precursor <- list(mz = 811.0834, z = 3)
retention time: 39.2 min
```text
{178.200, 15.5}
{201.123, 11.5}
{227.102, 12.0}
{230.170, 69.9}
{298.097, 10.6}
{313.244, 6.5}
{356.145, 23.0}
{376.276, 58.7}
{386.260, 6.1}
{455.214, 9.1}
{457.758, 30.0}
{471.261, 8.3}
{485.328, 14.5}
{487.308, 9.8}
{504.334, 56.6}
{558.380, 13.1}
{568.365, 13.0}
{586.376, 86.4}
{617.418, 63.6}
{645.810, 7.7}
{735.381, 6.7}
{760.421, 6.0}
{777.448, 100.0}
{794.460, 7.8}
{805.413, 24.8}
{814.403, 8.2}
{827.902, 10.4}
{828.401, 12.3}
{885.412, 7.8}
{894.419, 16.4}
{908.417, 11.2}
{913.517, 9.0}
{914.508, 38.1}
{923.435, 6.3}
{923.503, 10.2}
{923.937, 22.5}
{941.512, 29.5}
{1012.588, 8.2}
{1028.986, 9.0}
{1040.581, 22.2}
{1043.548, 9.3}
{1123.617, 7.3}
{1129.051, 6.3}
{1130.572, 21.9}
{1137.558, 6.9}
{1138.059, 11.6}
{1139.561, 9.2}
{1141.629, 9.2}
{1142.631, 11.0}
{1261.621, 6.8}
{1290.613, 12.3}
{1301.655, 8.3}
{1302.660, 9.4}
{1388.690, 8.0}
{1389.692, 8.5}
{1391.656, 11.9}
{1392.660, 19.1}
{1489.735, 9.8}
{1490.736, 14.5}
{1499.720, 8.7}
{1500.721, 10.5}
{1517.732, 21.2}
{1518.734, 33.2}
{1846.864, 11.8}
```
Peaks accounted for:
m/z 201.123: a_2
m/z 227.102: int(PE)
m/z 230.170: whole tag
m/z 298.097: int(HC[+57.0215])
m/z 356.145: int(PEE)
m/z 376.276: y_1
m/z 455.214: int(PEEV)
m/z 457.758: y_5^2
m/z 471.261: b_6^2
m/z 487.308: y_2-NH3
m/z 504.334: y_2
m/z 558.380: a_3
m/z 568.365: b_3-H2O
m/z 586.376: b_3
m/z 617.418: y_3
m/z 645.810: y_8^2
m/z 760.421: y_4-NH3
m/z 777.448: y_4
m/z 794.460: b_5-H2O
m/z 805.413: precursor-NH3^3
m/z 827.902: b_12^2
m/z 828.401: b_12^2+i
m/z 913.517: a_6
m/z 914.508: y_5
m/z 923.435: y_13^2
m/z 923.503: b_6-H2O
m/z 941.512: b_6
m/z 1012.588: a_7
m/z 1040.581: b_7
m/z 1043.548: y_6
m/z 1123.617: b_8-H2O
m/z 1130.572: y_7
m/z 1141.629: b_8
m/z 1142.631: b_8+i
m/z 1290.613: y_8
m/z 1301.655: b_9
m/z 1302.660: b_9+i
m/z 1388.690: b_10
m/z 1389.692: b_10+i
m/z 1391.656: y_9
m/z 1392.660: y_9+i
m/z 1489.735: a_11
m/z 1490.736: y_10
m/z 1499.720: b_11-H2O
m/z 1500.721: b_11-NH3
m/z 1517.732: b_11
m/z 1518.734: b_11+i
Putative peptide: EVK[+229.1629]PEEVTC[+57.0215]SEHC[+57.0215]LQK[+229.1629] (99%)
Mods: a TMT 6/10/11-plex tag on K3, carbamidomethylation on C9, carbamidomethylation on C13 and a TMT 6/10/11-plex tag on K16
Chemical formula: C97[13C]8H173N25[15N]2O34S2
Precursor mass error: -0.2 ppm
Intensity explained: 85%
Organism: Mus musculus
Measured neutral mass: 2430.228 Da

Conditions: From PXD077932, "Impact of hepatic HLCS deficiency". The material is from Mus musculus. Cleaved with trypsin. Measured on Orbitrap Fusion Lumos (HCD).